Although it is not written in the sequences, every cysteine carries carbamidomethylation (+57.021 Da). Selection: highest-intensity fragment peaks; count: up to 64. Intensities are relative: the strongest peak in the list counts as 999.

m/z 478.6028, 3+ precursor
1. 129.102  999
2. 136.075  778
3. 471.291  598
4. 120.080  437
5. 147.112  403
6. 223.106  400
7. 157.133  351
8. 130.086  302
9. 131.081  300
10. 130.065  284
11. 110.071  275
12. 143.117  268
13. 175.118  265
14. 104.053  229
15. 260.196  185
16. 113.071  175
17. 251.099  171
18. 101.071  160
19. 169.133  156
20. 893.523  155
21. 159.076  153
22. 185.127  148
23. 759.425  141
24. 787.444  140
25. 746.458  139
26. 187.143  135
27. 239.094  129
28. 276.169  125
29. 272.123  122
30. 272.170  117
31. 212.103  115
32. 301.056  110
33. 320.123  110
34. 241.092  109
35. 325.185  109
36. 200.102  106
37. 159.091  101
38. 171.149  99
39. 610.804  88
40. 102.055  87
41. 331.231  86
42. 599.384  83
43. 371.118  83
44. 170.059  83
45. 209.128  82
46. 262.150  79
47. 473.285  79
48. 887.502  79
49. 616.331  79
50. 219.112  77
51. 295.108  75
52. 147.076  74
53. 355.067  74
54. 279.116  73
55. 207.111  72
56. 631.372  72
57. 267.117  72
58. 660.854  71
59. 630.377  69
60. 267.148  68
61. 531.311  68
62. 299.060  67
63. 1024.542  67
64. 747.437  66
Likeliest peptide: LAQSFKEVAEALK (99%)
Elemental formula: C65H108N16O20; Calculated mass: 1432.7926 Da; Precursor mass error: -4.2 ppm; Matched intensity: 34%; Bond coverage: 9 of 12; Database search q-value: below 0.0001; Taxon: Nitrospira moscoviensis; Measured neutral mass: 1432.787 Da; Order not fixed by the main ion series: Q3-F5, A9-E10
Ion assignments:
1. 129.102  999 y(1)-H2O
2. 136.075  778 none
3. 471.291  598 none
4. 120.080  437 imm. F
5. 147.112  403 y(1)
6. 223.106  400 none
7. 157.133  351 a(2)
8. 130.086  302 y(1)-NH3
9. 131.081  300 none
10. 130.065  284 none
11. 110.071  275 none
12. 143.117  268 none
13. 175.118  265 none
14. 104.053  229 none
15. 260.196  185 y(2)
16. 113.071  175 none
17. 251.099  171 none
18. 101.071  160 imm. Q
19. 169.133  156 none
20. 893.523  155 none
21. 159.076  153 none
22. 185.127  148 b(2)
23. 759.425  141 y(7)
24. 787.444  140 none
25. 746.458  139 none
26. 187.143  135 none
27. 239.094  129 none
28. 276.169  125 none
29. 272.123  122 internal AEA
30. 272.170  117 none
31. 212.103  115 none
32. 301.056  110 none
33. 320.123  110 none
34. 241.092  109 none
35. 325.185  109 none
36. 200.102  106 none
37. 159.091  101 none
38. 171.149  99 none
39. 610.804  88 none
40. 102.055  87 imm. E
41. 331.231  86 y(3)
42. 599.384  83 none
43. 371.118  83 none
44. 170.059  83 none
45. 209.128  82 none
46. 262.150  79 none
47. 473.285  79 none
48. 887.502  79 y(8)
49. 616.331  79 y(11)-H2O++
50. 219.112  77 none
51. 295.108  75 none
52. 147.076  74 none
53. 355.067  74 none
54. 279.116  73 none
55. 207.111  72 none
56. 631.372  72 none
57. 267.117  72 none
58. 660.854  71 y(12)++
59. 630.377  69 y(6)
60. 267.148  68 none
61. 531.311  68 y(5)
62. 299.060  67 none
63. 1024.542  67 none
64. 747.437  66 none

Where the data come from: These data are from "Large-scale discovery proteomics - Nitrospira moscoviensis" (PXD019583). The sample comes from Nitrospira moscoviensis. Conditions of this sample: run type: fraction series; strain: M-1; genome: NZ_CP011801.1; material: cells; medium: NOB mineral salts medium with nitrite; setting: membrane bioreactor, steady state; extract: soluble protein fraction, high pH reversed-phase fractionated; fraction: high pH fraction 6. The sample was digested using trypsin. Instrument used: Q Exactive.